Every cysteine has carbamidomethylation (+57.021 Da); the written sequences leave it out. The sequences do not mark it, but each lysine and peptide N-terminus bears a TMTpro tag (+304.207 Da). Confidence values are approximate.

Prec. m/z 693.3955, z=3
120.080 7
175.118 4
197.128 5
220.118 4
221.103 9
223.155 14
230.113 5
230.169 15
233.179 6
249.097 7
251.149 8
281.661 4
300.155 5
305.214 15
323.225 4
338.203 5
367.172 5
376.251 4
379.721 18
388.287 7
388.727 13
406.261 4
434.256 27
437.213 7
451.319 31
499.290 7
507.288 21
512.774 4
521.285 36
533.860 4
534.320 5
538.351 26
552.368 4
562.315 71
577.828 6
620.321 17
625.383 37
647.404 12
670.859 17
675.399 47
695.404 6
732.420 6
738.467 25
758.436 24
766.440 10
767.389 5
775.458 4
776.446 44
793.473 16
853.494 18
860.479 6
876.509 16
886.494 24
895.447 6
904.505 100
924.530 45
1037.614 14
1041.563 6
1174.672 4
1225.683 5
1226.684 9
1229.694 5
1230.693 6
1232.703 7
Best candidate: EQITQHIADLSSK
How sure: 0.99
Other possibilities: none found
Mods: only the fixed ones; Monoisotopic mass: 2077.1665 Da; Mass error: -0.9 ppm; Explained intensity: 74%; Bonds covered: 12 of 12; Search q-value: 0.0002; Protein: DNA ligase 3 (LIG3, P49916); Position in protein: 175-187; Species: Homo sapiens; Order taken from the database: none
Assigned peaks: 451.319 (y1) | 538.351 (y2) | 625.383 (y3) | 738.467 (y4) | 853.494 (y5) | 924.530 (y6) | 1037.614 (y7) | 1174.672 (y8) | 434.256 (b1) | 562.315 (b2) | 675.399 (b3) | 776.446 (b4) | 904.505 (b5) | 1041.563 (b6) | 521.285 (b6^2+) | 577.828 (b7^2+) | 1225.683 (b8) | 670.859 (b9^2+) | 758.436 (b4-H2O) | 886.494 (b5-H2O) | 512.774 (b6-NH3^2+) | 406.261 (a1) | 534.320 (a2) | 647.404 (a3) | 876.509 (a5) | 223.155 (internal HI-CO) | 230.113 (internal TQ) | 251.149 (internal HI) | 300.155 (internal IAD) | 367.172 (internal TQH) | 437.213 (internal HIAD) | 305.214 (tag ion)

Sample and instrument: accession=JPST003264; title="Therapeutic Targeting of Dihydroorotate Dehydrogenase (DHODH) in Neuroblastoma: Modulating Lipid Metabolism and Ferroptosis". Taxon: Homo sapiens. Sample conditions: strain: SK-N-BE(2)C; material: cells; medium: DMEM with 10% fetal bovine serum; mixed conditions: Regorafenib vs DMSO vehicle, DHODH shRNA knockdown vs LacZ control; fraction: fraction 7. Digestion enzyme: trypsin. The spectra come from Orbitrap Fusion Lumos, and fragmentation was by HCD.